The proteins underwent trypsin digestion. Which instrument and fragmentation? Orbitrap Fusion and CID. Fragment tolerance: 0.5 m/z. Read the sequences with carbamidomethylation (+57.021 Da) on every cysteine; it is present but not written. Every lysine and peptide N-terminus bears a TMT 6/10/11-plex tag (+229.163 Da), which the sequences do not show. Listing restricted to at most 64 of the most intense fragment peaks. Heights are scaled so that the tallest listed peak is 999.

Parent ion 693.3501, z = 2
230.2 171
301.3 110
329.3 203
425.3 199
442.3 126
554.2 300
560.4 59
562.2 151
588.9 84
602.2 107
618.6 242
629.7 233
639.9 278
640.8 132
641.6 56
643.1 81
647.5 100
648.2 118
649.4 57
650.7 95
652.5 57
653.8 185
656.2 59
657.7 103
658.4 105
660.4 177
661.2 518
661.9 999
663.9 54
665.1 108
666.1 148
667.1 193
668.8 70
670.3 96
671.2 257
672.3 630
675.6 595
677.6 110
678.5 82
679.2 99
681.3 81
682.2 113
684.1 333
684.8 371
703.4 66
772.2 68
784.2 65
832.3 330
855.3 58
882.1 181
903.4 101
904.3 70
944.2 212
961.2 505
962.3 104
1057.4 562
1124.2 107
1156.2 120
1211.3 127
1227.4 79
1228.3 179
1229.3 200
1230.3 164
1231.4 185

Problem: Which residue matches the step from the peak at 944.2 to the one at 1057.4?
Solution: Gap 113.2: leucine or isoleucine (L/I), residue mass 113.1.

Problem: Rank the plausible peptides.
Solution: VLCTEEYSR (confidence 0.99)

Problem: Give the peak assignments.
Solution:
301.3: a1
329.3: b1
425.3: y3
442.3: b2
554.2: y4
602.2: b3
684.1: prec-H2O²⁺
703.4: b4
784.2: y6
832.3: b5
944.2: y7
961.2: b6
962.3: b6 M+1
1057.4: y8

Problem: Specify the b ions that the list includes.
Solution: b1, b2, b3, b4, b5 and b6.

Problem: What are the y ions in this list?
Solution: y3, y4, y6, y7 and y8.